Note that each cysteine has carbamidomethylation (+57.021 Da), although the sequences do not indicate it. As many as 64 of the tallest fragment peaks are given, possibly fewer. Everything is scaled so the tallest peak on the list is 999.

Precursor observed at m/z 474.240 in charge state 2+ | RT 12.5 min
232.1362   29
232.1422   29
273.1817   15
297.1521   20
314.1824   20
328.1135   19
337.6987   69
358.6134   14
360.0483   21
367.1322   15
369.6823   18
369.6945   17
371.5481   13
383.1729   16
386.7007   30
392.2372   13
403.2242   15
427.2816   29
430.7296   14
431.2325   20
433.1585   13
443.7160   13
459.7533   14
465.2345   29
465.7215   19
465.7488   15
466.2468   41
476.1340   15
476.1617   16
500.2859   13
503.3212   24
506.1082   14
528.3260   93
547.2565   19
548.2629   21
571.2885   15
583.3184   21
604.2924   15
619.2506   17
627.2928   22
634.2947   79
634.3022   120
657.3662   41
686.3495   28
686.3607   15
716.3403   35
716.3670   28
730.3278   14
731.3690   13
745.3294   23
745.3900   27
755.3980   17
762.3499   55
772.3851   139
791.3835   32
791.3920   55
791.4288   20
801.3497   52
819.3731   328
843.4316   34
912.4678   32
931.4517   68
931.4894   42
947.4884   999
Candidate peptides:
  KGQSWEGR (prob. 0.99)
PTMs: none; Monoisotopic mass: 946.4621 Da; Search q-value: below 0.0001; Source protein: Polyferredoxin protein fixG (fixG, A0A0H3C861); Observed mass: 946.465 Da
Peak annotations: 232.1422 y2+; 297.1521 b3-NH3+; 314.1824 b3+; 465.2345 precursor-H2O++; 465.7215 precursor-NH3++; 547.2565 y4+; 634.2947 y5+; 716.3403 b6+; 745.3294 y6-NH3+; 762.3499 y6+; 801.3497 y7-H2O+; 819.3731 y7+

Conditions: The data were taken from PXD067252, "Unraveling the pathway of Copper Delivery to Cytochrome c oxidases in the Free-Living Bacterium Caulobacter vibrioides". Taxon: Caulobacter vibrioides NA1000. Sample details: strain: NA1000; material: whole cells. The digesting enzyme was trypsin. Tandem mass spectra were obtained on timsTOF Pro.